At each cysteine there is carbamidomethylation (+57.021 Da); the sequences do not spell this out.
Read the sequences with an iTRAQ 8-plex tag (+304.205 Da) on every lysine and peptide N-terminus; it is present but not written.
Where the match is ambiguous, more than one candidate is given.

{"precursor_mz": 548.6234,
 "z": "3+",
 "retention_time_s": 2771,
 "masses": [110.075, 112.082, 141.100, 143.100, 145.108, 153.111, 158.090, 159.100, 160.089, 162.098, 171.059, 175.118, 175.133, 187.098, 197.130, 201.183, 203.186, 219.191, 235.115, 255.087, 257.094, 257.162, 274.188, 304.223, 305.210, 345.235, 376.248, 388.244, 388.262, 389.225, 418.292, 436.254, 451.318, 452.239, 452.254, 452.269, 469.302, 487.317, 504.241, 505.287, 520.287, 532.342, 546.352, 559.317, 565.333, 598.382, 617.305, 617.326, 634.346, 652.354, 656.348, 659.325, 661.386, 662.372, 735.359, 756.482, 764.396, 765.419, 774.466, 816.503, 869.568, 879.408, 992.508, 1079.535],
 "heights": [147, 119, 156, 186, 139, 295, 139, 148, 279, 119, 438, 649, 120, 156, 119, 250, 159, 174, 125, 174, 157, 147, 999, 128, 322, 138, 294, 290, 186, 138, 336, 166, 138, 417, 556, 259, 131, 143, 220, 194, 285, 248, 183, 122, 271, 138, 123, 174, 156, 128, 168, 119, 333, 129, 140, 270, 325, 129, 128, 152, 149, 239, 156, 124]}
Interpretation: M[Oxidation]LSLDFLDDVR
Est. probability: 99%
Elemental formula: C65[13C]7H118N17[15N]O23S
Matched intensity: 31%
Stretches of unproven order: none
Peak assignments: 158.090 = y1-17 | 175.118 = y1 | 257.162 = y2-17 | 274.188 = y2 | 452.254 = b1 | 504.241 = y4 | 565.333 = b2 | 617.326 = y5 | 634.346 = b3-18 | 652.354 = b3 | 764.396 = y6 | 879.408 = y7 | 992.508 = y8 | 1079.535 = y9

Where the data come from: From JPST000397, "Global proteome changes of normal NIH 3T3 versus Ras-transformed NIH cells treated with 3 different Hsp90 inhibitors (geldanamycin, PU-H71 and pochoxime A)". The sample derives from Mus musculus. Experimental condition: material: cultured fibroblast cells; time: 24 h treatment; medium: DMEM with 10% fetal bovine serum; mixed in run: normal NIH-3T3 and Ras-transformed NIH-3T3 cells treated with vehicle (DMSO), geldanamycin, PU-H71 or pochoxime A. The protein sample was treated with trypsin for digestion. Instrument = TripleTOF 5600.